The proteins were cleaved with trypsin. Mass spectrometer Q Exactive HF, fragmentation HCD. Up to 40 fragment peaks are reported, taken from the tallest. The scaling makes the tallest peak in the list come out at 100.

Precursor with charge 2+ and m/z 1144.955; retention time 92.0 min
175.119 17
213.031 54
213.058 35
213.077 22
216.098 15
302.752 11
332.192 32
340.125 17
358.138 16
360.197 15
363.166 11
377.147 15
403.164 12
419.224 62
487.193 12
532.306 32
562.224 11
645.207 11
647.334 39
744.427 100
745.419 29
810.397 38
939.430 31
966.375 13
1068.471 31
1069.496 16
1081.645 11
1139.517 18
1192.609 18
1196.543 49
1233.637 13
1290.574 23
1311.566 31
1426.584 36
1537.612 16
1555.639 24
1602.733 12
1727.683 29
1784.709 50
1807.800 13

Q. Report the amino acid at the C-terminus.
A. Lysine [K].

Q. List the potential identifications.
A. {"DGAGGFGGDEDDGAEEYDLSGGAK": "99%"}

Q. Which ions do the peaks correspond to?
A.
| m/z | ion |
|---|---|
| 216.098 | a3 |
| 332.192 | y4 |
| 340.125 | b5-H2O |
| 358.138 | b5 |
| 377.147 | internal-FGGD |
| 419.224 | y5 |
| 487.193 | b6-H2O |
| 532.306 | y6 |
| 562.224 | b7 |
| 647.334 | y7 |
| 810.397 | y8 |
| 939.430 | y9 |
| 1068.471 | y10 |
| 1139.517 | y11 |
| 1196.543 | y12 |
| 1311.566 | y13 |
| 1426.584 | y14 |
| 1537.612 | y15-H2O |
| 1555.639 | y15 |
| 1727.683 | y17 |
| 1784.709 | y18 |

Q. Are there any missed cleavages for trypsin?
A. None present.